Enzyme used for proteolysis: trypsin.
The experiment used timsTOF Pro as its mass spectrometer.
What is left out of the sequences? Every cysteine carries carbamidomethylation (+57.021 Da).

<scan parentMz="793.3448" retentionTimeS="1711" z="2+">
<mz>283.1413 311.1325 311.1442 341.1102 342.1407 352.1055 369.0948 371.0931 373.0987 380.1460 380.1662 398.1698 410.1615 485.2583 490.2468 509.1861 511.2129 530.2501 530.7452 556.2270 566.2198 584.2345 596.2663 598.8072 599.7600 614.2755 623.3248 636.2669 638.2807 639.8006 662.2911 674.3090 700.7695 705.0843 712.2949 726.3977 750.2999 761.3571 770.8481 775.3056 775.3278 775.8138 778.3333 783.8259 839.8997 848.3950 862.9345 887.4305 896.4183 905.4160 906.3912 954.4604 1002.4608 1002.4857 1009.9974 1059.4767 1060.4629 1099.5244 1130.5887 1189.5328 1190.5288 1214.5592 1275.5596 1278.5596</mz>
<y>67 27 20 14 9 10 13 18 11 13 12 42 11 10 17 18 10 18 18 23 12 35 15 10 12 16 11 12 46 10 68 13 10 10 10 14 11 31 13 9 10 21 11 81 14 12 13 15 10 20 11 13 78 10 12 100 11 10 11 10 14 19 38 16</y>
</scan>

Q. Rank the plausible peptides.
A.
1. FYSEGPGSVGDDLDK | 99%

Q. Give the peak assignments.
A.
- 1059.4767: y(11)
- 662.2911: y(6)
- 283.1413: a(2)
- 638.2807: y(13) 2+
- 398.1698: b(3)
- 1275.5596: y(13)
- 584.2345: b(5)
- 761.3571: y(7)
- 905.4160: y(9)
- 311.1442: b(2)
- 530.2501: y(11) 2+
- 490.2468: y(4)
- 380.1460: internal-YSE
- 566.2198: b(5)-H2O
- 380.1662: b(3)-H2O
- 848.3950: y(8)
- 906.3912: b(9)-H2O
- 1002.4857: y(10)

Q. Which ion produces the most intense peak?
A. Peak m/z 1059.4767 -> y(11): the last 11 residues (GPGSVGDDLDK), charge 1+.

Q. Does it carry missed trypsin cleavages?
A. None.